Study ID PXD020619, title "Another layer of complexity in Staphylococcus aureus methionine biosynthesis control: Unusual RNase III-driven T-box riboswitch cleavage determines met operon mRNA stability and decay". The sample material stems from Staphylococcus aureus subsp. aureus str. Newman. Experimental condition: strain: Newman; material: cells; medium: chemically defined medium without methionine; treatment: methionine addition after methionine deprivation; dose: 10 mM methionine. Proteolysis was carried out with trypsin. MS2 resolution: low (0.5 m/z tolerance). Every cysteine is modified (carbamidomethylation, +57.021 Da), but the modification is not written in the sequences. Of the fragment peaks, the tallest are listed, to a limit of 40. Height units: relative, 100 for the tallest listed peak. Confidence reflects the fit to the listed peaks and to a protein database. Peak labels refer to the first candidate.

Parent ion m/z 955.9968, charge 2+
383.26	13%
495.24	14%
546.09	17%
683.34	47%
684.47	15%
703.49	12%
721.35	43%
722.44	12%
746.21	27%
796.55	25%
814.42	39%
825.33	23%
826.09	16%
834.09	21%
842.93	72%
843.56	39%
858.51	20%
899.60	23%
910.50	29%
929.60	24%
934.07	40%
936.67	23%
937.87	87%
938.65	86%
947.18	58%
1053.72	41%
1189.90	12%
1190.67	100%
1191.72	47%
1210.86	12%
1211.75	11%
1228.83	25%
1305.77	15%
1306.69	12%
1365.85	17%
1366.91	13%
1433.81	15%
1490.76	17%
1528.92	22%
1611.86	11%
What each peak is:
ion	m/z
y3+ +TPR(+10)	383.26
y4+ +Y	546.09
y5+ +H	683.34
y6+ +L	796.55
y9+ +VGT	1053.72
y10+ +H	1190.67
y11+ +D	1305.77
y12+ +Q	1433.81
y13+ +G	1490.76
y13++	746.21
y14++ +H	814.42
y15++ +G	842.93
y16++ +I	899.60
b7+	721.35
b8+ +H	858.51
b12+	1228.83
b13+ +H	1365.85
b14+ +Y	1528.92
y8-H2O+	936.67
y15-H2O++	834.09
b7-H2O+	703.49
b12-H2O+	1210.86
b15-H2O+	1611.86
a9+	929.60
precursor-H2O++	947.18
y5+ iso1	684.47
b7+ iso1	722.44
y10+ iso1	1191.72
y11+ iso1	1306.69
b13+ iso1	1366.91
Call: LIGHGQDHVGTLHYTPR(+10) 99%
Modifications: a heavy SILAC label on R17 | Molecular formula: C78[13C]6H129N23[15N]4O24 | Mass error: +0.2 ppm | Share of listed intensity explained: 70% | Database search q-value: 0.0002 | From protein: ATP-dependent Clp protease ATP-binding subunit ClpC (clpC, Q99W78) | Protein's organism: Staphylococcus aureus | Observed mass: 1909.979 Da | Stretches of unproven order: V9-T11, T15-R17